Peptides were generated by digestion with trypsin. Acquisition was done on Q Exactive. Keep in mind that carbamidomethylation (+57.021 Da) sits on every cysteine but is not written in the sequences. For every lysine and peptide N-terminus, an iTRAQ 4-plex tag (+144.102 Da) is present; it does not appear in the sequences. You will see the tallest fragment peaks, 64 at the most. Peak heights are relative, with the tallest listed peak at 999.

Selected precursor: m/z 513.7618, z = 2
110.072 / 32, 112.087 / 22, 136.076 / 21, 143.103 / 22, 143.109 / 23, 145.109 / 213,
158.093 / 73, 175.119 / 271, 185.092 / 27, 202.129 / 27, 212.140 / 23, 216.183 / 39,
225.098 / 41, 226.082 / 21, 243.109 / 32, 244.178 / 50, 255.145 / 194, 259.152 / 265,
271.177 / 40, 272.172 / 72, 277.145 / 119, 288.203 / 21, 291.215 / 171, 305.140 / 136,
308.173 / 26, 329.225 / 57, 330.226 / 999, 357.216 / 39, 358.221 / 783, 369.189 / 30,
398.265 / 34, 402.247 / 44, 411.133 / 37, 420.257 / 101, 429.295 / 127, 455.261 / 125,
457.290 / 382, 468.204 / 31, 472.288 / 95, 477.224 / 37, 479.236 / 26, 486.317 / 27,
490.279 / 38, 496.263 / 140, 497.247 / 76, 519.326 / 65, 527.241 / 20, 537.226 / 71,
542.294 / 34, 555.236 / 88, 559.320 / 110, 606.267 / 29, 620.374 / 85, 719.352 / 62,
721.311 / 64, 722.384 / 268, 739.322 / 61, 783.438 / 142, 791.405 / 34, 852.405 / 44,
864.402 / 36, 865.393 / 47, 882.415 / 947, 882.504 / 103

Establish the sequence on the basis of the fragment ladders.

The precursor, m/z 513.7618 with charge state 2+, has neutral mass 1025.509 Da.

y ions read from the C-terminal end; the starting point is water plus a proton (19.018):
y1 175.119: +156.101 = R
y2 288.203: +113.084 = L/I
y4 472.288: +184.085 = maybe P + S; order not shown
y5 559.320: +87.032 = S
y6 722.384: +163.064 = Y
Delta mass, final y ion to intact peptide (MH+): 304.13 = C(+57.02) with the terminal +144.10

b ladder, starting at 1.007 for a proton, read from the N-terminus:
b1 305.140: +304.133 = C(+57.02) with the terminal +144.10
b2 468.204: +163.064 = Y
b3 555.236: +87.032 = S
b5 739.322: +184.086 = maybe P + S; order not shown
b6 852.405: +113.083 = L/I
Interval from the last b ion to the full peptide (MH+ less H2O): 156.10 = R

These steps get as far as CYS{184.086}LR, leaving the gaps open. Mass does not tell L from I, so L stands for either.

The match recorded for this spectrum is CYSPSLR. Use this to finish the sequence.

Gap 184.086 -> PS (184.085)
The peptide's calculated mass is 1025.509 Da.

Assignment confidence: 0.99
Assigned peaks: 112.087 is imm R-NH3 | 136.076 is imm Y | 145.109 is whole tag | 158.093 is y1-NH3 | 175.119 is y1 | 271.177 is y2-NH3 | 277.145 is a1 | 288.203 is y2 | 305.140 is b1 | 455.261 is y4-NH3 | 468.204 is b2 | 472.288 is y4 | 527.241 is a3 | 537.226 is b3-H2O | 542.294 is y5-NH3 | 555.236 is b3 | 559.320 is y5 | 721.311 is b5-H2O | 722.384 is y6 | 739.322 is b5 | 852.405 is b6